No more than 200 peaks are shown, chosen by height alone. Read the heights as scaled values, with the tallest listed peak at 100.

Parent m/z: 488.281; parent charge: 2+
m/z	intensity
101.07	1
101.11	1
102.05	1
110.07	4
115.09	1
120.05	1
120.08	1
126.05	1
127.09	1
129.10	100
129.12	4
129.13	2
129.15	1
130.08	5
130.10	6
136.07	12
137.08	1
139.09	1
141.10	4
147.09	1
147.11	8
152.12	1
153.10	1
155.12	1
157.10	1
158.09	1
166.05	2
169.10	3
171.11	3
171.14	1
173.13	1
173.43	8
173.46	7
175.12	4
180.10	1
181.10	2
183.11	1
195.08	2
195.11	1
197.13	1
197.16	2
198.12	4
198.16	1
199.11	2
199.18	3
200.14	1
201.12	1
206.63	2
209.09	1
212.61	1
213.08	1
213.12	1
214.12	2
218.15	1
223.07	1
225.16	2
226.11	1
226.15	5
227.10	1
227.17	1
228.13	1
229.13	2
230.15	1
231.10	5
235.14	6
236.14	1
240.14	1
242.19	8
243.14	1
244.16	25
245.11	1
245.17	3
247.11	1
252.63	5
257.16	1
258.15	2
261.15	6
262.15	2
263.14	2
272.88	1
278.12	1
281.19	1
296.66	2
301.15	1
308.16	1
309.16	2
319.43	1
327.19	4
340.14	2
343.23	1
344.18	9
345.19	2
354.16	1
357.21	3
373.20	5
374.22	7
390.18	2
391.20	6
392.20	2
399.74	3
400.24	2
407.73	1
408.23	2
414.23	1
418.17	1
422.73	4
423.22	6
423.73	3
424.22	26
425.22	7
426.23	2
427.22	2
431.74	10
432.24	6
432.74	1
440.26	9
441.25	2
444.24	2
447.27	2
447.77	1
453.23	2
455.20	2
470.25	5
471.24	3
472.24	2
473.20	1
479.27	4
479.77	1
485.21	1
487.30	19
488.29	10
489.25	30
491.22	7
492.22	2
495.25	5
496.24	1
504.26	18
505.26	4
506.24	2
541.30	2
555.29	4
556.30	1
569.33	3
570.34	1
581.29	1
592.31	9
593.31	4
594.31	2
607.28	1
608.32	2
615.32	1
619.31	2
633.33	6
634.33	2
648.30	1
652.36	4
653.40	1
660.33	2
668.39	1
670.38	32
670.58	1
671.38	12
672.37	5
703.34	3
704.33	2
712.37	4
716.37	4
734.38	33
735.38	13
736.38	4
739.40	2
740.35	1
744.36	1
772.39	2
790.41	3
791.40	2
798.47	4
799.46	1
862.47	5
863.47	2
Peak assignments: 147.11 y1 +K; 244.16 y2 +P; 391.20 y3 +M[Oxidation]; 633.33 y5 +EL; 734.38 y6 +T; 862.47 y7 +K; 431.74 y7++; 242.19 b2 +IK; 343.23 b3 +T; 130.08 y1-NH3; 226.15 y2-H2O; 569.33 y5-CH4SO; 615.32 y5-H2O; 308.16 y5-H2O++; 670.38 y6-CH4SO; 716.37 y6-H2O; 798.47 y7-CH4SO; 399.74 y7-CH4SO++; 422.73 y7-H2O++; 423.22 y7-NH3++; 225.16 b2-NH3; 479.27 precursor-H2O++; 344.18 internal TEL; 491.22 internal TELM[Oxidation]; 101.11 imm. K; 102.05 imm. E; 245.17 y2 13C; 345.19 internal TEL 13C; 392.20 y3 13C; 400.24 y7-CH4SO++ 13C; 423.73 y7-NH3++ 13C; 432.24 y7++ 13C; 432.74 y7++ 13C2; 479.77 precursor-H2O++ 13C; 492.22 internal TELM[Oxidation] 13C; 634.33 y5 13C; 671.38 y6-CH4SO 13C; 735.38 y6 13C; 736.38 y6 13C2; 799.46 y7-CH4SO 13C; 863.47 y7 13C
Candidate: IKTELM[Oxidation]PK (0.99)
Elemental formula: C43H78N10O13S; Matched intensity: 33%; Bonds covered: 6 of 7; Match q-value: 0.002; Protein match: glycerophosphodiester phosphodiesterase (glpQ, D5REY0); Protein's organism: Fusobacterium nucleatum; Precursor neutral mass: 974.547 Da

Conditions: The biological material was derived from Fusobacterium nucleatum subsp. nucleatum ATCC 23726. Experimental condition: strain: ATCC 23726. Protease used: trypsin. Data were collected with HCD fragmentation on Orbitrap Fusion.